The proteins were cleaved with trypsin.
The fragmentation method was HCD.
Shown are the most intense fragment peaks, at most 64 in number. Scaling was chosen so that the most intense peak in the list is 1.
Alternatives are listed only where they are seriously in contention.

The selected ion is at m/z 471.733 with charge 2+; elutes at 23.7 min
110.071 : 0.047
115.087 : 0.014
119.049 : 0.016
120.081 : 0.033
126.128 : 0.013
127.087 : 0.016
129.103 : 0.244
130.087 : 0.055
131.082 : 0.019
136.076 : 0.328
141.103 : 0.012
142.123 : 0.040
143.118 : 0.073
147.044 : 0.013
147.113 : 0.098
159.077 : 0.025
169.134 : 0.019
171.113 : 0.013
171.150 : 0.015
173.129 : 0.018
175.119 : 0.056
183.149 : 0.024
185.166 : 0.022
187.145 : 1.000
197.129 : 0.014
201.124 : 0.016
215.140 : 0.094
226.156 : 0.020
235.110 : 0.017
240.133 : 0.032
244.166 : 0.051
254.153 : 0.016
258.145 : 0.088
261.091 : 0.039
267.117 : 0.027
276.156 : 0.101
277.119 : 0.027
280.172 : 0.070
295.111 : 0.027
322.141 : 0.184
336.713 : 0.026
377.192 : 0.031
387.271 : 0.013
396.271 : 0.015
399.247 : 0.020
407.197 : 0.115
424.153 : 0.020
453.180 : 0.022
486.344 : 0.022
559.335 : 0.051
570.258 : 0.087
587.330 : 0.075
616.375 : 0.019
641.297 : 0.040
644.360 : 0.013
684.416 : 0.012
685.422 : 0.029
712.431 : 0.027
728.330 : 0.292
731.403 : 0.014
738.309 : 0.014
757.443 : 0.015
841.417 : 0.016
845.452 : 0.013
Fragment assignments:
| m/z | ion |
|---|---|
| 147.11 | y1 |
| 276.16 | y2 |
| 407.20 | y3 |
| 570.26 | y4 |
| 641.30 | y5 |
| 728.33 | y6 |
| 841.42 | y7 |
| 215.14 | b2 |
| 129.10 | y1-H2O |
| 130.09 | y1-NH3 |
| 258.15 | y2-H2O |
| 277.12 | y4-NH3++ |
| 197.13 | b2-H2O |
| 187.15 | a2 |
| 131.08 | int SA-CO |
| 159.08 | int SA |
| 173.13 | int LS-CO |
| 201.12 | int LS |
| 235.11 | int AY |
| 261.09 | int ME |
| 267.12 | int YM-CO |
| 295.11 | int YM |
| 322.14 | int SAY |
| 424.15 | int YME |
| 453.18 | int SAYM |
| 136.08 | immonium Y |
Peptide: TLSAYMEK (0.80) / TLSAFM[+15.9949]EK (0.20)
Precursor neutral mass: 941.451 Da